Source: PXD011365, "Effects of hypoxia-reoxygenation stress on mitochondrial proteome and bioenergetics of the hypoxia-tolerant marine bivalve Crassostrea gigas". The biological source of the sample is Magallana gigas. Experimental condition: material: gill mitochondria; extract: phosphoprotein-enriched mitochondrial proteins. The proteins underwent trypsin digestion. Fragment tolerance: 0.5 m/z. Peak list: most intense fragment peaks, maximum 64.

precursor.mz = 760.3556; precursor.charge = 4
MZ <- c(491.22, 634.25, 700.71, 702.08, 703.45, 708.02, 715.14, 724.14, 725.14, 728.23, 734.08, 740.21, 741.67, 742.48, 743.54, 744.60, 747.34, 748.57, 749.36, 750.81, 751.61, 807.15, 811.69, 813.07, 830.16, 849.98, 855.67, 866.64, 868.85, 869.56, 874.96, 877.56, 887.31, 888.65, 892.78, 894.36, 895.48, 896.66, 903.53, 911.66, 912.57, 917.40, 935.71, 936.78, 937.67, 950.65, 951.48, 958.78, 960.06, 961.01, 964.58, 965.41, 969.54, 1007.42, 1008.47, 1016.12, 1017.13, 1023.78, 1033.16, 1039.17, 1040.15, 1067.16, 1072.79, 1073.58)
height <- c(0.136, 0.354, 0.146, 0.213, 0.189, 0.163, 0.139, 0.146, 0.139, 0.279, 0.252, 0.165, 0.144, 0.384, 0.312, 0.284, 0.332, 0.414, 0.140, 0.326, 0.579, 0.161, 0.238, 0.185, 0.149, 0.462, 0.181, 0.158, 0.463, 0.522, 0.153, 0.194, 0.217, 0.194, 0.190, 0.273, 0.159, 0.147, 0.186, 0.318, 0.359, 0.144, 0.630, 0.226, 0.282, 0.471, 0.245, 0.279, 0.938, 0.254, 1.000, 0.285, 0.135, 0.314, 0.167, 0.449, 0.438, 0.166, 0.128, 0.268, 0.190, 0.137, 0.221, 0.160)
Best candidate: KYEYNGPRDETGIVNYMIM(+15.99)QQGEASK isolated at M+1 [80%]; else KYEYN(+0.98)GPRDETGIVNYMIM(+15.99)QQGEASK [5%]; else another sequence or form [15%]
Precursor neutral mass: 3037.393 Da (M+1 peak)
Explained peaks (first sequence):
935.71  b24+++
950.65  b16++
868.85  b15++ or b22+++
849.98  b21+++
1016.12  b17++
634.25  b16+++
747.34  y7
1007.42  y9
894.36  y8
1072.79  b18++
895.48  y8 M+1
491.22  y5